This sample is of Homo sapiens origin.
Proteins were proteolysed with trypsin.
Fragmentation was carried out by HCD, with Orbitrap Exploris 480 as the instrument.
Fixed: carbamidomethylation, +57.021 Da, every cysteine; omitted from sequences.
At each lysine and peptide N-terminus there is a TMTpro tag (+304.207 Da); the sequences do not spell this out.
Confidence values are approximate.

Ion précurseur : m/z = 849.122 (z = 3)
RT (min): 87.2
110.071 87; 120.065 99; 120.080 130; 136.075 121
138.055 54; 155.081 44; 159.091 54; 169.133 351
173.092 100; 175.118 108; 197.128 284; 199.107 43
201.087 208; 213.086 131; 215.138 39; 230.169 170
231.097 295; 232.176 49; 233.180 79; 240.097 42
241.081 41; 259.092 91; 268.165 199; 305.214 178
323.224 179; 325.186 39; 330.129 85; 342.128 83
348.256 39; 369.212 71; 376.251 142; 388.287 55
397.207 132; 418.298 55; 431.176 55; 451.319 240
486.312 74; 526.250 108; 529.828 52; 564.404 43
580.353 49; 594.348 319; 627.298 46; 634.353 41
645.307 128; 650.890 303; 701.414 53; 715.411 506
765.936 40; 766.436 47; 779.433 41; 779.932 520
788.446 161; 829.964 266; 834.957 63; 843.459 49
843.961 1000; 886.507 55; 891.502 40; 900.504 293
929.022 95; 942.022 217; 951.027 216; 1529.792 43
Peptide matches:
#1 AYKSELEEQLTPVAEET [very strong, 99%]
Formula: C100[13C]14H183N21[15N]4O39
Share of listed intensity explained: 71%
Bond coverage: 11 of 16
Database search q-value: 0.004
Organism: Homo sapiens
Neutral mass: 2544.344 Da
Cleavage: one end was not made by the enzyme
Residues the ladder does not order: Y2-K3, P12-E16
Labelled peaks: 120.07 is y(1), 136.08 is immonium Y, 169.13 is PV-28 internal, 173.09 is AE-28 internal, 197.13 is PV internal, 199.11 is TP internal, 201.09 is AE internal, 215.14 is LT internal, 231.10 is y(2)-18, 241.08 is EE-18 internal, 259.09 is EE internal, 268.17 is PVA internal, 305.21 is intact tag, 330.13 is AEE internal, 348.26 is a(1), 369.21 is TPVA internal, 376.25 is b(1), 397.21 is PVAE internal, 431.18 is y(4)-18, 486.31 is b(3)(2+), 526.25 is PVAEE internal, 529.83 is b(4)(2+), 594.35 is b(5)(2+), 627.30 is y(6)-18, 645.31 is y(6), 650.89 is b(6)(2+), 715.41 is b(7)(2+), 779.93 is b(8)(2+), 834.96 is b(9)-18(2+), 843.96 is b(9)(2+), 891.50 is b(10)-18(2+), 900.50 is b(10)(2+), 942.02 is b(11)-18(2+), 951.03 is b(11)(2+)